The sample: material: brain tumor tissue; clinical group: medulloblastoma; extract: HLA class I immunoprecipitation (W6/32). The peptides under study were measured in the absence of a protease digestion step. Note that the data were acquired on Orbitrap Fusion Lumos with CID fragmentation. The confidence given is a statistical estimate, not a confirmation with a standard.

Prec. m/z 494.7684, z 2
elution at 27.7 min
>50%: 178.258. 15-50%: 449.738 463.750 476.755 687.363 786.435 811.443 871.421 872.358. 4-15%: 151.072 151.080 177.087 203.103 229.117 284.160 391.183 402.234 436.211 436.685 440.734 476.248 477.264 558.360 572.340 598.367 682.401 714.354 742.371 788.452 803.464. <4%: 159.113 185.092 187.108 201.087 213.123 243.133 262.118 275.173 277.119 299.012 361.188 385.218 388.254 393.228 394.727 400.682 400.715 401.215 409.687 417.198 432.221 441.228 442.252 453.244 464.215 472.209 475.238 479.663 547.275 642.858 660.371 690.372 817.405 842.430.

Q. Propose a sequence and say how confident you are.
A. TTVDSPLQK (99%)

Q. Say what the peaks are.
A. 786.435 = y7, 687.363 = y6, 572.340 = y5, 284.160 = b3-H2O, 203.103 = b2, 417.198 = b4, 842.430 = b8, 185.092 = b2-H2O, 275.173 = y2, 388.254 = y3

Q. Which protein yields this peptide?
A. Chromodomain-helicase-DNA-binding protein 7 (CHD7, Q9P2D1), residues 2352 to 2360.